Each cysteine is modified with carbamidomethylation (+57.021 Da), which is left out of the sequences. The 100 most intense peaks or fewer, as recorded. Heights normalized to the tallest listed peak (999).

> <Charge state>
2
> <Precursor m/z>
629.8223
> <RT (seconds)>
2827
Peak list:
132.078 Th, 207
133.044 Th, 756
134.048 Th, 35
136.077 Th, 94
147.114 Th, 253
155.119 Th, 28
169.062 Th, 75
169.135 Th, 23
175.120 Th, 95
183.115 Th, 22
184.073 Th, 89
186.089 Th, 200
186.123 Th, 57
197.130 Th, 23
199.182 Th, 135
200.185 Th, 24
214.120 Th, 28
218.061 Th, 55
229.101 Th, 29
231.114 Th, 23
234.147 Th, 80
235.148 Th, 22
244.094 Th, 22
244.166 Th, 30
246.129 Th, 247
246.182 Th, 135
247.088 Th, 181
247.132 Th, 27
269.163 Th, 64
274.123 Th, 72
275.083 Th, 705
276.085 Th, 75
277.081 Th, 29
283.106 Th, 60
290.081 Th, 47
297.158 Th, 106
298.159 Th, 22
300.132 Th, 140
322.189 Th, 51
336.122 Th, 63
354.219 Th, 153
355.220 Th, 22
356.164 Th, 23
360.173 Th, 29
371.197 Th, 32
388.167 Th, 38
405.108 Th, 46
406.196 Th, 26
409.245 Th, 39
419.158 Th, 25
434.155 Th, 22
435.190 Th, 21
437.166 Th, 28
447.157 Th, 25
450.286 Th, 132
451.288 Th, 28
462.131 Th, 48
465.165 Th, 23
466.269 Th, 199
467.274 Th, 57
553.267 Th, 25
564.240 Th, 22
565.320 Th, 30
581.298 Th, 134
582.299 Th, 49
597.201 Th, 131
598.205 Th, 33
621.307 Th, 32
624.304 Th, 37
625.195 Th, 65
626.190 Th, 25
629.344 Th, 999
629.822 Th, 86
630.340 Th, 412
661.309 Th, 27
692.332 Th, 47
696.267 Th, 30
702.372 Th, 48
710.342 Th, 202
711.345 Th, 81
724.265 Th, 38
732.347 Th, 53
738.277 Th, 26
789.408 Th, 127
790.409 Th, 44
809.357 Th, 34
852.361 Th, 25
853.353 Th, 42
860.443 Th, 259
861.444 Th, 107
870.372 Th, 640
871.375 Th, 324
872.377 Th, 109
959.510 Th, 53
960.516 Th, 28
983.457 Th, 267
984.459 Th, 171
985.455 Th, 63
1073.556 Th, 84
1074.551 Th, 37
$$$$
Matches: {"GQNVASHDFRK": "99%"}
Modified residues: none
Mass error: +6.8 ppm
Bonds covered: 8 of 10
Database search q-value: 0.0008
From protein: Egg-specific protein (693022, Q17219)
Observed mass: 1257.630 Da
Specificity: one end was not made by the enzyme
Residues the ladder does not order: G1-Q2, F9-R10
Peak labels: 147.114 is y1 | 450.286 is y3 | 565.320 is y4 | 702.372 is y5 | 789.408 is y6 | 860.443 is y7 | 959.510 is y8 | 1073.556 is y9 | 186.089 is b2 | 300.132 is b3 | 809.357 is b8 | 169.062 is b2-NH3 | 283.106 is b3-NH3 | 621.307 is p-NH3²⁺ | 629.822 is p²⁺ | 451.288 is y3 13C | 790.409 is y6 13C | 861.444 is y7 13C | 960.516 is y8 13C | 1074.551 is y9 13C

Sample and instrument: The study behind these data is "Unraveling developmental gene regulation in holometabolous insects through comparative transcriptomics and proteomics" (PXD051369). The sample material stems from Bombyx mori. The sample: material: whole animal; time: egg, freshly laid (white); stage: egg. Enzymatic digestion was performed using trypsin. Instrument: Orbitrap Exploris 480; fragmentation: HCD.